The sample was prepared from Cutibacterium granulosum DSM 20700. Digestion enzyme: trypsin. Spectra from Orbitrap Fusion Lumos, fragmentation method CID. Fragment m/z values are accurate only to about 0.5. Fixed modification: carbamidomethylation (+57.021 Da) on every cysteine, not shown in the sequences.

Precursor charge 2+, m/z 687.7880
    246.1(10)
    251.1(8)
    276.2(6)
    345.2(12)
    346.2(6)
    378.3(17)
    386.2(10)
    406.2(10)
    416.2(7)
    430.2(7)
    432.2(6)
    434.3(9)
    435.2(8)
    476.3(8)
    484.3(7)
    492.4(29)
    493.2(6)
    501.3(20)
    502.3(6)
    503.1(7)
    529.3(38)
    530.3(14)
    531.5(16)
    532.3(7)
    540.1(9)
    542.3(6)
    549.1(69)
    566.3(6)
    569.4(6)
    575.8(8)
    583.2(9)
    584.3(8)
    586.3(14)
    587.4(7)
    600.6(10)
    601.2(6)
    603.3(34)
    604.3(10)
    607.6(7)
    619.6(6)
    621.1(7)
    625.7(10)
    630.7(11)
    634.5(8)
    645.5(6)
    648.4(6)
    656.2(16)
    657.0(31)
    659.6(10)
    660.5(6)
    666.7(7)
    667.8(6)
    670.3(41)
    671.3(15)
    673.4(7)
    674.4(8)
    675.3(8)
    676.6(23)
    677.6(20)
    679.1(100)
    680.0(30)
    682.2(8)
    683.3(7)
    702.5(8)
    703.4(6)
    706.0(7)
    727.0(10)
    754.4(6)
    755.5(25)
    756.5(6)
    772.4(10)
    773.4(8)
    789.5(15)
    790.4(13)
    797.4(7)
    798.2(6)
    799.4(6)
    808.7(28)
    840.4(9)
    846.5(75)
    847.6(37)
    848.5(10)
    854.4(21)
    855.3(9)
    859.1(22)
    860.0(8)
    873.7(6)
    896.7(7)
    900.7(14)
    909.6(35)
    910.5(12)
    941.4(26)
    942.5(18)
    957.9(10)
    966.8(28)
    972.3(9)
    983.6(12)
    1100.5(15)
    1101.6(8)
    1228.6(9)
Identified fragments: 583.2 (y4) | 682.2 (y5 +V) | 797.4 (y6 +D) | 854.4 (y7 +G) | 941.4 (y8 +S) | 434.3 (b5) | 1228.6 (b12) | 566.3 (y4-NH3) | 345.2 (b4-H2O) | 416.2 (b5-H2O) | 503.1 (b6-H2O) | 406.2 (a5 or y3-NH3) | 679.1 (precursor-H2O^2) | 855.3 (y7+i) | 942.5 (y8+i)
Sequence: FGASASGDVCM[+15.9949]EK
ID confidence: 90%
Modifications: oxidation on M11 | Chemical formula: C55H87N15O22S2 | Monoisotopic mass: 1373.5592 Da | Error: +1.7 ppm | Backbone bonds with an ion: 6 of 12 | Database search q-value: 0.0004 | Order not shown by the fragments: F1-A5, C10-E12